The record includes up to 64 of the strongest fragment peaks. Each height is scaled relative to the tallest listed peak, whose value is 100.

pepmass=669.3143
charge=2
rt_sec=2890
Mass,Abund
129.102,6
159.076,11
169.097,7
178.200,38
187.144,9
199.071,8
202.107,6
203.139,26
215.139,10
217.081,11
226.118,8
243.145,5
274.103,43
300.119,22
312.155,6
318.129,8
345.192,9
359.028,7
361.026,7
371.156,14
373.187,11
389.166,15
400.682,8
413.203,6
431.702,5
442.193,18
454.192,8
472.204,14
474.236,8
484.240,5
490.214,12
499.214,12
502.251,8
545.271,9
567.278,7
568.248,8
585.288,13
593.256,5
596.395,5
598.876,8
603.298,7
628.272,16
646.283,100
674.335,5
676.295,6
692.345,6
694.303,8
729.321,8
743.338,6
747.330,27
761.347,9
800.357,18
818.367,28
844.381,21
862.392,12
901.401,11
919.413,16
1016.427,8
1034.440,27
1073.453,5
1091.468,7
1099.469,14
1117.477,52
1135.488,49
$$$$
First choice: TGDPAGFTATDTLA (99%)
Modifications: none
Monoisotopic mass: 1336.6147 Da
Error: -0.5 ppm
Explained intensity: 69%
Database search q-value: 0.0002
Observed mass: 1336.614 Da
Annotated peaks: 203.14 is y(2); 692.35 is y(7); 159.08 is b(2); 274.10 is b(3); 371.16 is b(4); 442.19 is b(5); 499.21 is b(6); 646.28 is b(7); 747.33 is b(8); 818.37 is b(9); 919.41 is b(10); 1034.44 is b(11); 1135.49 is b(12); 502.25 is y(5)-H2O; 674.34 is y(7)-H2O; 628.27 is b(7)-H2O; 729.32 is b(8)-H2O; 800.36 is b(9)-H2O; 901.40 is b(10)-H2O; 1016.43 is b(11)-H2O; 1117.48 is b(12)-H2O; 169.10 is internal PA; 187.14 is internal TL-CO; 199.07 is internal TD-H2O; 215.14 is internal TL; 217.08 is internal TD; 226.12 is internal PAG; 300.12 is internal TDT-H2O; 318.13 is internal TDT; 373.19 is internal PAGF; 389.17 is internal TATD; 474.24 is internal PAGFT; 545.27 is internal PAGFTA

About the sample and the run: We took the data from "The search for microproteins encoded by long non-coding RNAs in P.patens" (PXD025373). The specimen is from Physcomitrium patens. Experimental condition: material: gametophore; extract: endogenous peptides. Enzyme field: none; sample not digested. The instrument was Q Exactive HF, and the fragmentation method was HCD.